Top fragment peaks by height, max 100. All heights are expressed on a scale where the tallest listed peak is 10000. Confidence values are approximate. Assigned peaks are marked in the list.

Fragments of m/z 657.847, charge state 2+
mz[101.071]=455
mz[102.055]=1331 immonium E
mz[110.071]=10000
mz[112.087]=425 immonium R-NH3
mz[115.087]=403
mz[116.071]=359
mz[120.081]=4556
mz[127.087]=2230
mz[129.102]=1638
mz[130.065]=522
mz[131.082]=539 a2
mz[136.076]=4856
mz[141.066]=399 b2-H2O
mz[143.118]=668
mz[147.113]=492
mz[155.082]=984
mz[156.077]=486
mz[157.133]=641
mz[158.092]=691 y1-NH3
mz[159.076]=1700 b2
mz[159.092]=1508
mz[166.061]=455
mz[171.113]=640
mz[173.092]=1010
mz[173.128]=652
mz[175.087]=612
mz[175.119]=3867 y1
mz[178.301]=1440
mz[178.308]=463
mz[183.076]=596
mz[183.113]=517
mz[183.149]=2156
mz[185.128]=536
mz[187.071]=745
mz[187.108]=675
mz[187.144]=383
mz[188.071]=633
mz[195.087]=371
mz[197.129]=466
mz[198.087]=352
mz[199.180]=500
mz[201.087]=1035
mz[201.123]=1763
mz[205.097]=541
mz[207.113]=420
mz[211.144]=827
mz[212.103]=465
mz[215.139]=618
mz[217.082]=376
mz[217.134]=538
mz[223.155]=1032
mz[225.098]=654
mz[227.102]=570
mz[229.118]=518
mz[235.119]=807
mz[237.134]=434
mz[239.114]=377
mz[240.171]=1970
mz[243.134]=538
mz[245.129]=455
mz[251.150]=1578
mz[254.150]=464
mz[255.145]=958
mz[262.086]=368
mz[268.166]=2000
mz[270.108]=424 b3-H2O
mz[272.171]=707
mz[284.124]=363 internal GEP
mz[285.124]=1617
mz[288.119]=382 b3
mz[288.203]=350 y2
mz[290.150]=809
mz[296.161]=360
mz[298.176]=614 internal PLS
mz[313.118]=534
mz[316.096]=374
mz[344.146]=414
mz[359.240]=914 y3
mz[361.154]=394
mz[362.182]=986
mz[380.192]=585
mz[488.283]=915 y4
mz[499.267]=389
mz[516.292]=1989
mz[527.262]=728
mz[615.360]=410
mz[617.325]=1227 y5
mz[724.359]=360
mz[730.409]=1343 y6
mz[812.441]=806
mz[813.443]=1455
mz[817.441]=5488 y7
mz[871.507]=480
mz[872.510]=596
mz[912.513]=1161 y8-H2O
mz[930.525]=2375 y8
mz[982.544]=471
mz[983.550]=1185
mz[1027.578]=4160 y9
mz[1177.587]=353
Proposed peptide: TGEPLSLEEAIR
Match probability: 99%
Calculated monoisotopic mass: 1313.6827 Da
Explained intensity: 27%
Backbone bonds with an ion: 10 of 11
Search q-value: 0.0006
Source protein: Microtubule-actin cross-linking factor 1 (O3P69_011965, A0AAW0SK90)
Order not fixed by the main ion series: T1-G2

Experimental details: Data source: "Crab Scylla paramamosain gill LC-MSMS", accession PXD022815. Sample organism: Scylla paramamosain. Gill proteins extracted with 8 M urea and sonication, cleaned up, separated by SDS-PAGE in five fractions, in-gel trypsin digestion, fractions pooled; C18 nanoLC with 194 min gradient on Orbitrap Fusion Lumos, DDA HCD; MaxQuant LFQ. Enzyme: trypsin. Spectra were recorded on Orbitrap Fusion Lumos using HCD fragmentation.